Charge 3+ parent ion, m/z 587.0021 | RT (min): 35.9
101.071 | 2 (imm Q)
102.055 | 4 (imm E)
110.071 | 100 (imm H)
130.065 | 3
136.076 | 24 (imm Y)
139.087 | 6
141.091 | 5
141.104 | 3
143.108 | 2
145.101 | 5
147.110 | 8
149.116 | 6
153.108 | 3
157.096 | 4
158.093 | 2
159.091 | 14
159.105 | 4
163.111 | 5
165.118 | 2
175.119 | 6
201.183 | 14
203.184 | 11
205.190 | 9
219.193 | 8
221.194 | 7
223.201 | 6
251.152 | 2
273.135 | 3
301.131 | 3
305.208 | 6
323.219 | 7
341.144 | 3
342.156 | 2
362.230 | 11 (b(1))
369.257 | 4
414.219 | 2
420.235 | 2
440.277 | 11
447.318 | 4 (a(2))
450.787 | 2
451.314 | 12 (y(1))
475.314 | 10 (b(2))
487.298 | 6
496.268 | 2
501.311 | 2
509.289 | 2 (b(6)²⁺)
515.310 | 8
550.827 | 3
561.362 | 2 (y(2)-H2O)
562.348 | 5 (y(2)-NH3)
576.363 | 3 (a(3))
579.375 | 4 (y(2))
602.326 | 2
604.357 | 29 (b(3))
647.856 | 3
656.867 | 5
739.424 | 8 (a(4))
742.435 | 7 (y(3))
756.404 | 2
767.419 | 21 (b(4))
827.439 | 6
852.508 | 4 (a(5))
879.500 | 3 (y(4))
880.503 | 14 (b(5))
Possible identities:
- (+304.21)-GIEYLHYQK(+304.21), 80%
- (+304.21)-GLEYLHYQK(+304.21), 15%
Precursor neutral mass: 1757.984 Da

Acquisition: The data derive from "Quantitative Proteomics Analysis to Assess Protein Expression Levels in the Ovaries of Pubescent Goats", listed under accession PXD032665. The biological source of the sample is Capra hircus. Sample details: strain: Anhui white goat; material: ovary; itraq mix: prepubertal and pubertal ovaries. The sample was digested using trypsin. Acquisition instrument: Q Exactive HF.